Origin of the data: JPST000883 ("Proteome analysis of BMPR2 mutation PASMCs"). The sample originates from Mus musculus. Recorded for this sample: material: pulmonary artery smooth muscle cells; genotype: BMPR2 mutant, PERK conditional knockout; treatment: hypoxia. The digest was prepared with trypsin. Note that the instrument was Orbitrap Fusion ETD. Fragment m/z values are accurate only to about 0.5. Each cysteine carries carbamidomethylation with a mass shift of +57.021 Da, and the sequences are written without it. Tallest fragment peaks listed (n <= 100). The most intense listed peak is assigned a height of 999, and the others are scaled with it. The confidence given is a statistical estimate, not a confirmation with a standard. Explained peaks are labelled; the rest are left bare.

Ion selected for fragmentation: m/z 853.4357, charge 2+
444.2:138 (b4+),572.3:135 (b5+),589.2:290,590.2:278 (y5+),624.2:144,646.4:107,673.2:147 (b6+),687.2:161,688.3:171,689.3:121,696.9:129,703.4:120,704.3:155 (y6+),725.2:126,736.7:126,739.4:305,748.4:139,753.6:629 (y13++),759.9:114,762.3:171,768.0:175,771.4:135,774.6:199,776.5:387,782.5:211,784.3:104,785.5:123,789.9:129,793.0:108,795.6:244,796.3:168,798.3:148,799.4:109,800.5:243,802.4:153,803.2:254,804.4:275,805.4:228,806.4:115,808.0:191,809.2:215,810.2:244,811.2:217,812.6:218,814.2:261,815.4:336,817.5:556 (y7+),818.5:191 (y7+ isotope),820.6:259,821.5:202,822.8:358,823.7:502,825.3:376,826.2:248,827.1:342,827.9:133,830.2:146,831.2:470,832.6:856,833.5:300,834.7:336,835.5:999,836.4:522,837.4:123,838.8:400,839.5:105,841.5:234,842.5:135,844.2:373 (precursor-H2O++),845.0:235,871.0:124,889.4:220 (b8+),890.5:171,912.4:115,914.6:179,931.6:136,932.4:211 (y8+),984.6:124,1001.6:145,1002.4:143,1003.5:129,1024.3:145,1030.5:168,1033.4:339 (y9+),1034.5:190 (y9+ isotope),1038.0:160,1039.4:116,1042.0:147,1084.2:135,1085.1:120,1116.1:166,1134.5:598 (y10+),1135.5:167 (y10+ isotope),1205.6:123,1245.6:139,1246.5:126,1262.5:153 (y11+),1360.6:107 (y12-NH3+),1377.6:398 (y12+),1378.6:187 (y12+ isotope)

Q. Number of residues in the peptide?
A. 15 amino acid residues.

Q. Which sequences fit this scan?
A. SLKDQTTDLNNSLEK (99%)

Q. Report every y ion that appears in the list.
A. y5, y6, y7, y8, y9, y10, y11, y12 and y13.